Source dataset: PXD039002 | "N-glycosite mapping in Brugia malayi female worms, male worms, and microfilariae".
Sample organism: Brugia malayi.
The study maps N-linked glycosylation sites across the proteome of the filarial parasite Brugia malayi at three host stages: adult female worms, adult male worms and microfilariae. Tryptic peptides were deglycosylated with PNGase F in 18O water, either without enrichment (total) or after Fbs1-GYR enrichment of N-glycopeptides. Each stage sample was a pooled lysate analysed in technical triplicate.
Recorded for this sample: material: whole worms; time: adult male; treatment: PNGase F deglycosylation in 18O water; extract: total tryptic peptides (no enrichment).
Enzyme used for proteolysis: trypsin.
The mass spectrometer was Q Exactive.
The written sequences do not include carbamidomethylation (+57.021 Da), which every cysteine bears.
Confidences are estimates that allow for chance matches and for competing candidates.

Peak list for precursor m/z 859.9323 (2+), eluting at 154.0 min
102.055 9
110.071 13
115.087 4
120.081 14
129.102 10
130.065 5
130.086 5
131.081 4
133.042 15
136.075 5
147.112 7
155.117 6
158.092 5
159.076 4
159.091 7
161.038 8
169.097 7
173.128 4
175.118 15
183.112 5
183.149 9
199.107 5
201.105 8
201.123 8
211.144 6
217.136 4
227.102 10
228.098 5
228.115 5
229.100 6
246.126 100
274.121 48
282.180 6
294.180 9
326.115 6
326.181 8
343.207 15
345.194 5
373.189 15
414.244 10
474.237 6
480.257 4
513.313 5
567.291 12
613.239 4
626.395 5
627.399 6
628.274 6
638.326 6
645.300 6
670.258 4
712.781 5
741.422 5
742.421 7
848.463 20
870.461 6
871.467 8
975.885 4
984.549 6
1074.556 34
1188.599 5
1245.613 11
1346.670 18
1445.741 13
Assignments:
147.112: y1
294.180: y2
480.257: y3
567.291: y4
638.326: y5
848.463: y7
1074.556: y9
1188.599: y10
1245.613: y11
1346.670: y12
1445.741: y13
274.121: b2
373.189: b3
474.237: b4
645.300: b6
129.102: y1-H2O
130.086: y1-NH3
628.274: b6-NH3
133.042: a1
246.126: a2
345.194: a3
131.081: int(TG-CO)
159.076: int(TG)
173.128: int(VT-CO)
183.112: int(VT-H2O)
183.149: int(PI-CO)
199.107: int(PE-CO)
201.123: int(VT)
211.144: int(PI)
227.102: int(PE)
282.180: int(PIA)
102.055: Imm-E
120.081: Imm-F
159.091: Imm-W
Possible sequences:
* CIVTGNPEPIASWFK - 99%
Modifications: only the fixed ones
Chemical formula: C79H119N19O22S
Calculated mass: 1717.8498 Da
Precursor error: +0.2 ppm
Intensity explained: 69%
Bonds covered: 11 of 14
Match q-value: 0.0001
From protein: Prion-like-, putative (Bma-ketn-1, A0A4E9FQM8)
Protein positions: 4587-4601